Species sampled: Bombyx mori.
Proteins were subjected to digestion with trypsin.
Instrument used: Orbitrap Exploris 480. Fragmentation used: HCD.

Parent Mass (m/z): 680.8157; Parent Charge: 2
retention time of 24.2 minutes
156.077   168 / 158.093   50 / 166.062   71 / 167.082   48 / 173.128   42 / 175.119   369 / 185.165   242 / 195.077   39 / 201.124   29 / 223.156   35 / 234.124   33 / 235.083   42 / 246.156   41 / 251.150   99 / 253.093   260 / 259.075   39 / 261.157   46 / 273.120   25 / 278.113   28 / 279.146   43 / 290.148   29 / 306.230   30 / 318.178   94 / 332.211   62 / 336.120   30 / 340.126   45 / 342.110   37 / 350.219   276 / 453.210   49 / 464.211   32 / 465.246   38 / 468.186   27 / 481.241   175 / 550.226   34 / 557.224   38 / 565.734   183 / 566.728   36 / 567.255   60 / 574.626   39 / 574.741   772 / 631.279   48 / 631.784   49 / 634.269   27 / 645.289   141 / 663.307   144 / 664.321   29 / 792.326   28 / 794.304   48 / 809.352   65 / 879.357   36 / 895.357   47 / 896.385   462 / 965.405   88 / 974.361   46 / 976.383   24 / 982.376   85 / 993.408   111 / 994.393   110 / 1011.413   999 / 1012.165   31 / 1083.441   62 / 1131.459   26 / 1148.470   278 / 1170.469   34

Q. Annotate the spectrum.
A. 175.119 (y1), 290.148 (y2), 453.210 (y3), 567.255 (y4), 809.352 (y6), 896.385 (y7), 1011.413 (y8), 1148.470 (y9), 574.741 (y9²⁺), 631.279 (y10²⁺), 350.219 (b3), 465.246 (b4), 158.093 (y1-NH3), 273.120 (y2-NH3), 550.226 (y4-NH3), 792.326 (y6-NH3), 879.357 (y7-NH3), 993.408 (y8-H2O), 994.393 (y8-NH3), 1131.459 (y9-NH3), 565.734 (y9-H2O²⁺), 332.211 (b3-H2O), 663.307 (b6-NH3), 185.165 (a2), 223.156 (internal-IH-CO), 251.150 (internal-IH), 253.093 (internal-HD), 278.113 (internal-NY), 340.126 (internal-HDS), 468.186 (internal-HDSQ), 631.784 (y10²⁺ iso1)

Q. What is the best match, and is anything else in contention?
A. VIHDSQNNYDR (confidence 0.99)

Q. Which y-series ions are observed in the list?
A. y1, y2, y3, y4, y6, y7, y8, y9 and y10.

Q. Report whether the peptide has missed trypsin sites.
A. Missed sites: 0.